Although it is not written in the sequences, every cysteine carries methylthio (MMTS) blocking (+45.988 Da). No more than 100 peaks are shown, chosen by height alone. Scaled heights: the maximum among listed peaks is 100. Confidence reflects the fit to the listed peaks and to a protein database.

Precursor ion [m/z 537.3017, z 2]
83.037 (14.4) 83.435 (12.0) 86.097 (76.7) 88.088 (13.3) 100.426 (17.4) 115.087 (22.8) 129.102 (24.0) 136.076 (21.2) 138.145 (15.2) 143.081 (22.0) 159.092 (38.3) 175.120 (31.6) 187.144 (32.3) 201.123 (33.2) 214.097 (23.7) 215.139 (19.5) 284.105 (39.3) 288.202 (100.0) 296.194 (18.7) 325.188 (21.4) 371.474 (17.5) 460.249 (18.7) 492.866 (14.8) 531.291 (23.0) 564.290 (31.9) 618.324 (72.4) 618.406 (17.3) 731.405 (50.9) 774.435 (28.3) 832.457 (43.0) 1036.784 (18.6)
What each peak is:
* 86.10 = immonium L/I
* 115.09 = a2
* 143.08 = b2
* 175.12 = y1
* 187.14 = internal TL-CO
* 201.12 = internal VT
* 215.14 = internal TL
* 288.20 = y2
* 325.19 = b4-H2O
* 460.25 = y4
* 531.29 = y5
* 618.32 = y6
* 731.41 = y7
* 832.46 = y8
Peptide candidates: {"AAVTLSAGDIR": 0.99}
Mods: none
Monoisotopic mass: 1072.5877 Da
Mass error: +1.1 ppm
Intensity explained: 61%
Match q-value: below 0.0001
Measured neutral mass: 1072.589 Da

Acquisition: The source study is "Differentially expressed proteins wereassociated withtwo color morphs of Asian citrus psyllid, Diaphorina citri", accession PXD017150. Taxonomy: Diaphorina citri. The digesting enzyme was trypsin. The instrument in this experiment was Q Exactive.